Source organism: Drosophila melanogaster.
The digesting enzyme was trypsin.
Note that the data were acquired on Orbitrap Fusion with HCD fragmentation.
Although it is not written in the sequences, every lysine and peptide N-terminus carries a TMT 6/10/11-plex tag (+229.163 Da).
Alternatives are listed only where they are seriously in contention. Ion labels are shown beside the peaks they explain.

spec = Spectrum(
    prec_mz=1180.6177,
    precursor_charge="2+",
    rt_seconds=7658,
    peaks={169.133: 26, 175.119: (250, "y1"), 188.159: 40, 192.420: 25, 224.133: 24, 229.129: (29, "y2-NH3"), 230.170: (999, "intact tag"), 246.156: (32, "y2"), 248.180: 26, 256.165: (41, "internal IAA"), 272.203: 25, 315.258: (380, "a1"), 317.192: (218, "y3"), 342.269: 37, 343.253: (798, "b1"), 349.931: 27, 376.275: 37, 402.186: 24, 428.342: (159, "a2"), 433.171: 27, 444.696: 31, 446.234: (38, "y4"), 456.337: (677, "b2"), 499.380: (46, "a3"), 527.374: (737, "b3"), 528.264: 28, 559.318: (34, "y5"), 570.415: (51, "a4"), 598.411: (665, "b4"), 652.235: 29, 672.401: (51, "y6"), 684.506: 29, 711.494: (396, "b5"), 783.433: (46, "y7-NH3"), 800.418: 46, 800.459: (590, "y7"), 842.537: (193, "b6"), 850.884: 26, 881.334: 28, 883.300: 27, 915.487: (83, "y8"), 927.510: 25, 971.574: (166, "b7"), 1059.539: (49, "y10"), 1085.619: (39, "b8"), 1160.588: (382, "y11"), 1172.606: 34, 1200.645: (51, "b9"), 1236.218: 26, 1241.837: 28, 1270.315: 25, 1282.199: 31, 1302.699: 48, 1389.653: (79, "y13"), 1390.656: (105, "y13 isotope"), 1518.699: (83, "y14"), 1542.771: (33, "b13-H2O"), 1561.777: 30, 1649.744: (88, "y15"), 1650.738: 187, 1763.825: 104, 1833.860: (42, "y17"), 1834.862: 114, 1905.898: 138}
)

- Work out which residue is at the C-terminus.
  Arginine, symbol R.

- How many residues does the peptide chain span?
  The peptide has 20 residues.

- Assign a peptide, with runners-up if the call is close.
  1. LIAALMENDTSGDQLLEAAR, 99%

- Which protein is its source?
  Rhea, isoform B (rhea, Q9VSL8), residues 610 to 629.

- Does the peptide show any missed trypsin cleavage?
  Missed sites: 0.

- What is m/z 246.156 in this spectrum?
  The ion y2 gives the peak at m/z 246.156; it corresponds to the last 2 residues (AR), charge 1+.

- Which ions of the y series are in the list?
  y1, y2, y3, y4, y5, y6, y7, y8, y10, y11, y13, y14, y15 and y17.